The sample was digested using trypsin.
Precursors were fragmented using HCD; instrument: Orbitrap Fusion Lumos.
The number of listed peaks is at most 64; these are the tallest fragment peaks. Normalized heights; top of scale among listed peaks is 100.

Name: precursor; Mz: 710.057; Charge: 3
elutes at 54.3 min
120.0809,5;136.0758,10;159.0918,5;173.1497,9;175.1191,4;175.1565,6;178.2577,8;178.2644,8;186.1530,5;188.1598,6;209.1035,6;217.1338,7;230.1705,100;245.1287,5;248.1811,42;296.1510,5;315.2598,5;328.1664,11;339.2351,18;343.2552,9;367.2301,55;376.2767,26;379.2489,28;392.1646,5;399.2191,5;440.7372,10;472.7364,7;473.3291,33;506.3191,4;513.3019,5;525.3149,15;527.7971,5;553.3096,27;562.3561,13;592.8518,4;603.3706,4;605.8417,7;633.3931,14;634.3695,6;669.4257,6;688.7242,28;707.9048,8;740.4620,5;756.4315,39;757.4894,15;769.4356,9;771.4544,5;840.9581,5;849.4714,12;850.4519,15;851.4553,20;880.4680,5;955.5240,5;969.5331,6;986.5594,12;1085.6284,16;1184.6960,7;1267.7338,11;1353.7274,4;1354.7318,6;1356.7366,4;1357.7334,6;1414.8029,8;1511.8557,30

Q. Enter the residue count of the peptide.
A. It contains 14 residues.

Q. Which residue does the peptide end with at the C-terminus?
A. The residue is lysine (K).

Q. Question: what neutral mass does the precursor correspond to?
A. It is 2127.149 Da, since (m/z − 1.00728) × 3 gives that value.

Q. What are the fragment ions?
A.
  376.2767 y1 +K[+229.1629]
  473.3291 y2 +P
  757.4894 y5 +AGR
  379.2489 y5(2+)
  986.5594 y7 +ND
  1085.6284 y8 +V
  1184.6960 y9 +V
  592.8518 y9(2+)
  367.2301 b1 +[+229.1629]-H
  553.3096 b2 +W
  399.2191 b4(2+) +PF
  472.7364 b5(2+) +M[+15.9949]
  669.4257 y4-NH3
  740.4620 y5-NH3
  969.5331 y7-NH3
  1267.7338 y10-CH4SO
  1414.8029 y11-CH4SO
  1511.8557 y12-CH4SO
  880.4680 b5-CH4SO
  339.2351 a1
  525.3149 a2
  688.7242 precursor-CH4SO(3+)
  392.1646 internal-PFM[+15.9949]
  120.0809 imm F
  159.0918 imm W
  230.1705 intact tag

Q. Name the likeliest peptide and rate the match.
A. [+229.1629]-HWPFM[+15.9949]VVNDAGRPK[+229.1629]
Reliability: 99%

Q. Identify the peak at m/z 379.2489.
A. m/z 379.2489 is y5(2+): the last 5 residues (AGRPK), charge 2+.